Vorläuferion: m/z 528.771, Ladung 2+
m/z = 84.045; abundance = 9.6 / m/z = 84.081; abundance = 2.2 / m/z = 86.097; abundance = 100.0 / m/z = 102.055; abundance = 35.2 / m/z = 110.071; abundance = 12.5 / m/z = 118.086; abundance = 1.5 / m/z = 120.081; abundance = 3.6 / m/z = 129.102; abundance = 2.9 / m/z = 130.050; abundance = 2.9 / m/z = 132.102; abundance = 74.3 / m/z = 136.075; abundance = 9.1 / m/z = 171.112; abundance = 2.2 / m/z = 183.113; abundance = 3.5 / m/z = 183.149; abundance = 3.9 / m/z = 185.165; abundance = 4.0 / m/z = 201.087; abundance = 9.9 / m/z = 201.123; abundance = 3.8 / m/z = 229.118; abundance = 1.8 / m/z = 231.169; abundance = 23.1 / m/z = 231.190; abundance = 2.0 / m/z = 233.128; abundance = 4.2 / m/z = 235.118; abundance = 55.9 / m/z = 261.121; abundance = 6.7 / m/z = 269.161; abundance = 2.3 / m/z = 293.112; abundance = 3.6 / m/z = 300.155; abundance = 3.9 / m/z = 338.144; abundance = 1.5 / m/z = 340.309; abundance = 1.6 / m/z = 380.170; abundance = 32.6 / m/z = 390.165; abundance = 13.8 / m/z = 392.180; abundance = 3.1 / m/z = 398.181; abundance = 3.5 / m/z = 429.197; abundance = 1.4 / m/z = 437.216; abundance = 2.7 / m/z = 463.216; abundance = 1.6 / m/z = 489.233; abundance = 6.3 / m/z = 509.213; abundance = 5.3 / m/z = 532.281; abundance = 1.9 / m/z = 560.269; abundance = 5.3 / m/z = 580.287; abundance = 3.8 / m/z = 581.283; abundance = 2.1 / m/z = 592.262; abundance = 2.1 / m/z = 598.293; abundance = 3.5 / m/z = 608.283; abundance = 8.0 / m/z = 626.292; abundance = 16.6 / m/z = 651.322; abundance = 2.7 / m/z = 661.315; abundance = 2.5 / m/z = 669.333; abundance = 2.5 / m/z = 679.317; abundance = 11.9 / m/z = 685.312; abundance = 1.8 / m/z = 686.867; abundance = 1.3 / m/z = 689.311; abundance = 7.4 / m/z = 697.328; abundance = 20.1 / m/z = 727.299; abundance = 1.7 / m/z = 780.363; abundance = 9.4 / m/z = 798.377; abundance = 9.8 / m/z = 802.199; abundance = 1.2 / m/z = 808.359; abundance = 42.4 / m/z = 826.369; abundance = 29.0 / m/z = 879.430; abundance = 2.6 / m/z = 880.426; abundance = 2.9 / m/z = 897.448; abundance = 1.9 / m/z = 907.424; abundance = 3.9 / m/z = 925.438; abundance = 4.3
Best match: HPYEVAEVI [0.99]
Mods: none
Monoisotopic mass: 1055.5288 Da
Bonds covered: 6 of 8
From protein: Protein CutA (CUTA, O60888)
Protein's organism: Homo sapiens
Precursor neutral mass: 1055.527 Da
Residues the ladder does not order: H1-P2, E4-V5
Peaks accounted for: [(84.045, "immonium E-H2O"), (86.097, "immonium L/I"), (102.055, "immonium E"), (110.071, "immonium H"), (132.102, "y1"), (136.075, "immonium Y"), (171.112, "int(VA)"), (201.087, "int(AE)"), (201.123, "int(EV-CO)"), (229.118, "int(EV)"), (231.169, "y2"), (233.128, "int(PY-CO)"), (235.118, "b2"), (261.121, "int(PY)"), (293.112, "int(YE)"), (300.155, "int(EVA)"), (380.170, "b3-H2O"), (390.165, "int(PYE)"), (392.180, "int(YEV)"), (398.181, "b3"), (429.197, "int(EVAE)"), (463.216, "int(YEVA)"), (489.233, "int(PYEV)"), (509.213, "b4-H2O"), (560.269, "int(PYEVA)"), (598.293, "a5"), (608.283, "b5-H2O"), (626.292, "b5"), (669.333, "a6"), (679.317, "b6-H2O"), (689.311, "int(PYEVAE)"), (697.328, "b6"), (798.377, "a7"), (808.359, "b7-H2O"), (826.369, "b7"), (897.448, "a8"), (907.424, "b8-H2O"), (925.438, "b8")]

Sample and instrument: The material is from Homo sapiens. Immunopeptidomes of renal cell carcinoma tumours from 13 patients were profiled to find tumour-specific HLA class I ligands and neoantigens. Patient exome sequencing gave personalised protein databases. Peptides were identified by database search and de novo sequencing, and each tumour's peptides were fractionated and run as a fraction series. Sample details: material: kidney tumour tissue; clinical group: renal cell carcinoma; extract: HLA class I immunopeptides (W6/32 immunoprecipitation); fraction: 3. The peptides under study were measured in the absence of a protease digestion step. Acquisition was done on Q Exactive HF.